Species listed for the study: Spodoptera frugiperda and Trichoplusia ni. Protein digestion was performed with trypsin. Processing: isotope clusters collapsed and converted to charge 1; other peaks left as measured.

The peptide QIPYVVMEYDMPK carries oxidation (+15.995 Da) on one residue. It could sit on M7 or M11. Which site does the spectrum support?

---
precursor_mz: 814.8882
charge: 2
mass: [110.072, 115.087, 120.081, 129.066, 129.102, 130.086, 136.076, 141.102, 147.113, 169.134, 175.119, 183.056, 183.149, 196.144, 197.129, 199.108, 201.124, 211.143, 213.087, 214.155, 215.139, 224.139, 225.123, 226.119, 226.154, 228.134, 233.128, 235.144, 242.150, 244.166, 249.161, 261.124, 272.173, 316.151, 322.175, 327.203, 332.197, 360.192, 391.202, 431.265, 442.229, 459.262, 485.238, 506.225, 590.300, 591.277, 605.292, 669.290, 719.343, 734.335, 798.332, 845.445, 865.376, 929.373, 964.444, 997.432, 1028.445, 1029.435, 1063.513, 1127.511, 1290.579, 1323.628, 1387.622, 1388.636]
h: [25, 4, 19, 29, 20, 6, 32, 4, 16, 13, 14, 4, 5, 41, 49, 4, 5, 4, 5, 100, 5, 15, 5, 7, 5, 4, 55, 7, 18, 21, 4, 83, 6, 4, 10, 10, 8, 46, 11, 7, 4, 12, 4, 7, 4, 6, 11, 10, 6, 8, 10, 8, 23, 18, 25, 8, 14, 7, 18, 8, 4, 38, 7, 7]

Supporting ion data: y3 at 391.202, y5 at 669.290 and y6 at 798.332. Fit: M11, not M7. The modification sits at M11, so the peptide is QIPYVVMEYDM(+15.99)PK.

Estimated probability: 0.99
Peak identities:
m/z 214.16: a2
m/z 360.19: internal-PYV
m/z 1323.63: y11-CH4SO
m/z 136.08: immonium Y
m/z 964.44: y8-CH4SO
m/z 865.38: y7-CH4SO
m/z 244.17: y2
m/z 129.10: y1-H2O
m/z 929.37: y7
m/z 1063.51: y9-CH4SO
m/z 242.15: b2
m/z 147.11: y1
m/z 224.14: b2-H2O
m/z 1028.45: y8
m/z 459.26: internal-PYVV
m/z 391.20: y3
m/z 605.29: y5-CH4SO
m/z 669.29: y5
m/z 327.20: y3-CH4SO
m/z 322.18: b3-NH3
m/z 798.33: y6
m/z 1127.51: y9
m/z 734.34: y6-CH4SO
m/z 1388.64: y11 isotope
m/z 1387.62: y11
m/z 506.23: y4
m/z 130.09: y1-NH3
m/z 719.34: internal-PYVVME
m/z 225.12: b2-NH3
m/z 226.15: y2-H2O
m/z 590.30: internal-PYVVM
m/z 442.23: y4-CH4SO
m/z 485.24: b4-NH3
m/z 1290.58: y10